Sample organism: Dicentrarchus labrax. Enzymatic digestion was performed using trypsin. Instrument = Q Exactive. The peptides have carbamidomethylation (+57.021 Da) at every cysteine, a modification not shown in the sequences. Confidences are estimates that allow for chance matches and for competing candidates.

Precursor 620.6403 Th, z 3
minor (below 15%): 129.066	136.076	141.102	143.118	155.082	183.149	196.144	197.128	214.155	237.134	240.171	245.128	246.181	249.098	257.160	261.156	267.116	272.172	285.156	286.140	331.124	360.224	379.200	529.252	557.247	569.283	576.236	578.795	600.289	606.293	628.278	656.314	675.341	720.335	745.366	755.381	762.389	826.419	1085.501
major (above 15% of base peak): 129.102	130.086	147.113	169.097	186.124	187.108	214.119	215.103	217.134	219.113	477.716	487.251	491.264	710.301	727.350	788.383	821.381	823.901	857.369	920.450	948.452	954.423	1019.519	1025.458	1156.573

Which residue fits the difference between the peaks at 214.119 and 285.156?
They sit 71.037 apart, and that matches alanine (A) (residue mass 71.037).

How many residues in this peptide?
18 amino acid residues.

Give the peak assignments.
{"y1 +K": 147.113, "y2 +V": 246.181, "y3 +N": 360.224, "y4 +M": 491.264, "y5 +D": 606.293, "y6 +N": 720.335, "y7 +T": 821.381, "y8 +V": 920.450, "y9 +V": 1019.519, "y10 +H": 1156.573, "y10^2": 578.795, "y14^2": 788.383, "y15^2 +A": 823.901, "b3 +GGV": 214.119, "b4 +A": 285.156, "y1-H2O": 129.102, "y1-NH3": 130.086, "a3": 186.124, "a4": 257.160, "internal TND": 331.124}

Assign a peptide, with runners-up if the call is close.
GGVASGFQHVVTNDMNVK
How sure: very high

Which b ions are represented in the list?
b3 and b4.